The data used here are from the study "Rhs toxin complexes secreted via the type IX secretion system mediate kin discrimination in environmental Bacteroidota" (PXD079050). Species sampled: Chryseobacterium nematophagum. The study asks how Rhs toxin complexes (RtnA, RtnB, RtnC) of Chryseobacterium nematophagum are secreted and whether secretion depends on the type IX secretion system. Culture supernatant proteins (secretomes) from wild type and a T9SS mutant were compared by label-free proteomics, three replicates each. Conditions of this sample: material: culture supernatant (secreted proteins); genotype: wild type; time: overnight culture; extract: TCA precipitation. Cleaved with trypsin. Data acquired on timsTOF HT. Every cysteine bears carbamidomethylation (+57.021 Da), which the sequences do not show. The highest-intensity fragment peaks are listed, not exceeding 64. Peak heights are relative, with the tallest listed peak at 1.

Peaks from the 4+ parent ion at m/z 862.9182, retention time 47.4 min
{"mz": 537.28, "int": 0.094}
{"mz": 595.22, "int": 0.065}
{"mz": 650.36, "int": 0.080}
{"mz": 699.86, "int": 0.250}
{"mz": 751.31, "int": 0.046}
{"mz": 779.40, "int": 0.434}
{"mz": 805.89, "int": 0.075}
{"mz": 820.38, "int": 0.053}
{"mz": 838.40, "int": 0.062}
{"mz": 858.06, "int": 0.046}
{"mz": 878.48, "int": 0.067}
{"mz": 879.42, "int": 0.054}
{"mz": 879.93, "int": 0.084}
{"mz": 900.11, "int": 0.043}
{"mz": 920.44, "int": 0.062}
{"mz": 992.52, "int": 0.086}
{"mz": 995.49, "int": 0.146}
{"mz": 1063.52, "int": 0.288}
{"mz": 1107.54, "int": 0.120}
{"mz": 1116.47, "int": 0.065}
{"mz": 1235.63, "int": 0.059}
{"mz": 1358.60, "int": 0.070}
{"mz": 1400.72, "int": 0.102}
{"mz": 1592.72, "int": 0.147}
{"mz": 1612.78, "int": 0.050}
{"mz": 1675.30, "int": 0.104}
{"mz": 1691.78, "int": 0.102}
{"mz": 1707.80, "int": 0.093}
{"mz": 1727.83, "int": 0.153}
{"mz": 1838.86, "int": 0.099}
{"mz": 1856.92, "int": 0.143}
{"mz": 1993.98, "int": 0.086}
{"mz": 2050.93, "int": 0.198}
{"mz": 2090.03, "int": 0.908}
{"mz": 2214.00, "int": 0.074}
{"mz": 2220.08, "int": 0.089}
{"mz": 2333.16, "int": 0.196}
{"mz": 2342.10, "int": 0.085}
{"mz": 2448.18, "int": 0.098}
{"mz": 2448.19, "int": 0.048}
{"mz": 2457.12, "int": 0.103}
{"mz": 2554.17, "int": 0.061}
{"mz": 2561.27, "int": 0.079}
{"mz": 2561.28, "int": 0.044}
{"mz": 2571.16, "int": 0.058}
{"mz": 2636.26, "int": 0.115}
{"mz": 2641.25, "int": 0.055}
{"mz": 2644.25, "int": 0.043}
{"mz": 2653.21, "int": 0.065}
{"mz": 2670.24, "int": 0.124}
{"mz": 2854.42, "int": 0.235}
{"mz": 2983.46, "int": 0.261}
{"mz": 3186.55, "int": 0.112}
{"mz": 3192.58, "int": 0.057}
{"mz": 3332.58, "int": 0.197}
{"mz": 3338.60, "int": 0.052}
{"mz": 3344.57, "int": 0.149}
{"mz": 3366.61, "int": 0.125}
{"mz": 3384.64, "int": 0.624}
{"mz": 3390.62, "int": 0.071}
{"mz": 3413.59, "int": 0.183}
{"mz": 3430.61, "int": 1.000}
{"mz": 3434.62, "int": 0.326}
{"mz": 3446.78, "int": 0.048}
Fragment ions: 537.28 y4; 650.36 y5; 779.40 y6; 878.48 y7; 992.52 y8; 1107.54 y9; 1235.63 y10; 699.86 y11++; 805.89 y13++; 879.42 y14++; 1856.92 y15; 1993.98 y16; 2220.08 y18; 2333.16 y19; 2448.18 y20; 2561.27 y21; 900.11 y22+++; 2854.42 y24; 2983.46 y25; 595.22 b5; 751.31 b7; 1116.47 b10; 1358.60 b12; 1592.72 b14; 1691.78 b15; 1838.86 b16; 2050.93 b18; 2214.00 b19; 2342.10 b20; 2457.12 b21; 2571.16 b22; 2670.24 b23; 2653.21 b23-NH3
What it could be: {"NM[+15.9949]GFEGVHLDIEPHVFPDYKDNVELYAQR": "99%"}
Chemical formula: C155H226N40O48S
Bonds covered: 20 of 28
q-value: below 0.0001
Residues the ladder does not order: N1-F4, G6-V7, P17-D18, Y26-R29